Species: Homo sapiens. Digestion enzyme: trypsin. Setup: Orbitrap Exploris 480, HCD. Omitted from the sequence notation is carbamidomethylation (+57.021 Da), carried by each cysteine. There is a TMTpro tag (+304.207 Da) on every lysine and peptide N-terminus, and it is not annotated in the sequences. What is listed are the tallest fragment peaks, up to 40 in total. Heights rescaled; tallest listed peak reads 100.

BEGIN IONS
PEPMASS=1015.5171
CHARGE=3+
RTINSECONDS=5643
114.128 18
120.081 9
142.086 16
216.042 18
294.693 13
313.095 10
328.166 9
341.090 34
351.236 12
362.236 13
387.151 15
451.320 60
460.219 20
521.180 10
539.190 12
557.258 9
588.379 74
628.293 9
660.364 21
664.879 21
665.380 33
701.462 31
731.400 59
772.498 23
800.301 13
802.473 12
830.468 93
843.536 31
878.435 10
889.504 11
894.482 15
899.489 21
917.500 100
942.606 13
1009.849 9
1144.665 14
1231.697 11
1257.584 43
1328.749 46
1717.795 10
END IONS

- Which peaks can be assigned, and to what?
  {"b8+": 917.500, "b7+": 830.468, "y2+": 588.379, "y1+": 451.320, "b6+": 731.400, "y10+": 1328.749, "b10+": 1257.584, "int PY[+79.9663]": 341.090, "y10++ isotope": 665.380, "y5+": 843.536, "y3+": 701.462, "y4+": 772.498, "y10++": 664.879, "b8-H2O+": 899.489, "b5+": 660.364, "int PTFN": 460.219, "imm Y(ph)": 216.042, "y14++": 894.482, "int PSSD": 387.151, "y8+": 1144.665, "y6+": 942.606, "y2++": 294.693, "b1+": 362.236, "int PY[+79.9663]PTFN": 800.301, "y3++": 351.236, "a7+": 802.473, "int PY[+79.9663]PT": 539.190, "a8+": 889.504, "y9+": 1231.697, "int PY[+79.9663]-CO": 313.095, "precursor-NH3+++": 1009.849, "int PSSDVA": 557.258, "imm F": 120.081}

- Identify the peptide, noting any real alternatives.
  GGPGSAVSPY[+79.9663]PTFNPSSDVAALHK (almost certain, 99%)

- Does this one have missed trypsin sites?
  There are none.

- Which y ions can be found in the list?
  y1, y2, y3, y4, y5, y6, y8, y9, y10 and y14.